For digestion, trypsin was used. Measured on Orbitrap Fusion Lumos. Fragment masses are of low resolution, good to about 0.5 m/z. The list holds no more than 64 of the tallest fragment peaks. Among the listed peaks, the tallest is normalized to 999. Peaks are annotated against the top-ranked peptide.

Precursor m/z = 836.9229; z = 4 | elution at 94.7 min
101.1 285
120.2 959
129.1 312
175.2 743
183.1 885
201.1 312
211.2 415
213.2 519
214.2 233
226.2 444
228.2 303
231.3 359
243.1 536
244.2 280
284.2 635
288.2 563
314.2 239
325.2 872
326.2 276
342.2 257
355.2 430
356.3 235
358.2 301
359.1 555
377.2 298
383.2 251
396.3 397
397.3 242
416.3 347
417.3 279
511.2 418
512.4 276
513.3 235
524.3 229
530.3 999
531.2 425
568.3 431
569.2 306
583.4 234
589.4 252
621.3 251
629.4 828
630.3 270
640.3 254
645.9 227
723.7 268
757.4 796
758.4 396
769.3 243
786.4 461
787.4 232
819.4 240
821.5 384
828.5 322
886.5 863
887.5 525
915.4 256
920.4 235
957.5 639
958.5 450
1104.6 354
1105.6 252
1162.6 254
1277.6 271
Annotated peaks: Imm-F at 120.2, y1 at 175.2, y2 at 288.2, b3-H2O at 359.1, b3 at 377.2, y3 at 416.3, y4 at 530.3, y4 M+1 at 531.2, b5 at 621.3, y5 at 629.4, y5 M+1 at 630.3, y6 at 757.4, y6 M+1 at 758.4, b7 at 821.5, y7 at 886.5, y7 M+1 at 887.5, b8 at 920.4, y8 at 957.5, y8 M+1 at 958.5, y9 at 1104.6, y9 M+1 at 1105.6, b10 at 1162.6
First choice: FTQPFSLVNQPDAVGAPINAGDFAEQVNQIR isolated at M+1
Probability: 0.75
Close rivals: FTQPFSLVNQPDAVGAPINAGDFAEQVDQIR [0.15]
More than one peptide fits the precursor and some of the fragments.
Precursor neutral mass: 3343.662 Da (M+1 peak)